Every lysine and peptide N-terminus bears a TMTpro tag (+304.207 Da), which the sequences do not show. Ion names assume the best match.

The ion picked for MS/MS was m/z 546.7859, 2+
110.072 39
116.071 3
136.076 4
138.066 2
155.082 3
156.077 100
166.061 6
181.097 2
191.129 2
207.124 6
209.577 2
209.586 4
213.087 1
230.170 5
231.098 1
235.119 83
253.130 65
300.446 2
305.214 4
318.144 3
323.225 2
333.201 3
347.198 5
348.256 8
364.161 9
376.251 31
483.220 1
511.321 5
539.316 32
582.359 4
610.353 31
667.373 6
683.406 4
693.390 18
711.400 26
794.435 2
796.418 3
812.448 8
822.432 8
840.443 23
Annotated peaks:
156.077: y1
253.130: y2
483.220: y4
376.251: b1
539.316: b2
610.353: b3
711.400: b4
840.443: b5
138.066: y1-H2O
235.119: y2-H2O
364.161: y3-H2O
693.390: b4-H2O
822.432: b5-H2O
348.256: a1
511.321: a2
582.359: a3
683.406: a4
812.448: a5
213.087: internal-TE-H2O
231.098: internal-TE
110.072: Imm-H
136.076: Imm-Y
305.214: cleaved tag
Proposed sequence: AYATEPH
Estimated probability: 99%
Modifications: only the fixed ones; Chemical formula: C43[13C]7H74N10[15N]2O15; Monoisotopic mass: 1091.5572 Da; Precursor error: +0.0 ppm; Protein: Troponin I, cardiac muscle (TNNI3, P19429); Organism: Homo sapiens

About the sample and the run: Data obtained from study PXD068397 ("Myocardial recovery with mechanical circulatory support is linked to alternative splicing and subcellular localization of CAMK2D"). Organism of origin: Homo sapiens. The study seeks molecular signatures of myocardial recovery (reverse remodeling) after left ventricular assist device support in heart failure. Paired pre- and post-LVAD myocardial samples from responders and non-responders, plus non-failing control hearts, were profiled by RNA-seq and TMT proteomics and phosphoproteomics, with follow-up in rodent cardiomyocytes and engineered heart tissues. Digest: trypsin. The spectra were recorded on Q Exactive HF-X. These are deconvoluted peaks, so an ion of higher charge, the precursor included, can appear at its 1+ m/z.